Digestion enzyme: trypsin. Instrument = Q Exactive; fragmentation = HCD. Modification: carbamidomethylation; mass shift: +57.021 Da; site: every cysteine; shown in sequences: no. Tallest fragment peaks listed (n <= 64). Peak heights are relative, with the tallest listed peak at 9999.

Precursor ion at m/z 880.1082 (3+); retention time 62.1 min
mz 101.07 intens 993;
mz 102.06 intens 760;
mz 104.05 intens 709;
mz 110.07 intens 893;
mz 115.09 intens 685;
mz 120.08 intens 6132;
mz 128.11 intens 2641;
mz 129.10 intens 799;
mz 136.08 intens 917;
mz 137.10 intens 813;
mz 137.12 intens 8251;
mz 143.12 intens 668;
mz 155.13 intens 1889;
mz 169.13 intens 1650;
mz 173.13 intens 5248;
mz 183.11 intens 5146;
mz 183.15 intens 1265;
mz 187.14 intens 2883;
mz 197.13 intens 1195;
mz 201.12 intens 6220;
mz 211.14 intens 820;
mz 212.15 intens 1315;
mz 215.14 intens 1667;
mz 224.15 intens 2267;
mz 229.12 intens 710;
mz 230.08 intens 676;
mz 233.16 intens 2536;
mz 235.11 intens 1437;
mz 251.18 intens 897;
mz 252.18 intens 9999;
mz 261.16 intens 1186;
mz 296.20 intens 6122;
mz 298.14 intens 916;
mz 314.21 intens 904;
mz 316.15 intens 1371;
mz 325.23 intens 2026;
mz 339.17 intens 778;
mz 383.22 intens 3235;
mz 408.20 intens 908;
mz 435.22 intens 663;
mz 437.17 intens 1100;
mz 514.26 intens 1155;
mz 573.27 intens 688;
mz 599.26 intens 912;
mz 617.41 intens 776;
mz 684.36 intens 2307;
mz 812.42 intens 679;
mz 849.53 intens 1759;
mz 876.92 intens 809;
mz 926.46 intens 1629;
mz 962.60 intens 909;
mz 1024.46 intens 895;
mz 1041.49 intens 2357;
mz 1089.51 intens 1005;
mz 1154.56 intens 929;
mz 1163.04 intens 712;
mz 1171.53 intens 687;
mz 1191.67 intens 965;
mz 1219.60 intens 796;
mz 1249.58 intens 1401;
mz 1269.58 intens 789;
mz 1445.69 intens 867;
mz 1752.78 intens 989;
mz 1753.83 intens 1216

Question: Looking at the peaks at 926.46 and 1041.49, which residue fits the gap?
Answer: The difference is 115.03, which corresponds to aspartate (D), residue mass 115.03.

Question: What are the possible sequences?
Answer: VTLFSDSK[+8.0142]PLGSEDIDNQGLMMPK[+8.0142]
Estimated probability: 99%

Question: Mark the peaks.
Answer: {"y2": 252.18, "y1-18": 137.12, "b2": 201.12, "F immonium": 120.08, "b3-18": 296.20, "a2": 173.13, "b2-18": 183.11, "y3": 383.22, "TL-28 internal": 187.14, "LF-28 internal": 233.16, "y9": 1041.49, "y6": 684.36, "SK[+8.0142] internal": 224.15, "y1": 155.13, "TL internal": 215.14, "y8": 926.46, "FS internal": 235.11, "PL-28 internal": 183.15, "TL-18 internal": 197.13, "LF internal": 261.16, "y4": 514.26, "FSDS internal": 437.17, "y20^2": 1089.51, "Q immonium": 101.07, "y10": 1154.56, "PLGSED internal": 599.26, "b3": 314.21, "y9-17": 1024.46, "PL internal": 211.14, "y16^2": 876.92, "y22^2": 1219.60, "y11": 1269.58, "DSK[+8.0142] internal": 339.17, "E immonium": 102.06, "y21^2": 1163.04, "DI internal": 229.12, "M immonium": 104.05, "y7": 812.42, "DN internal": 230.08, "b8-17^2": 435.22}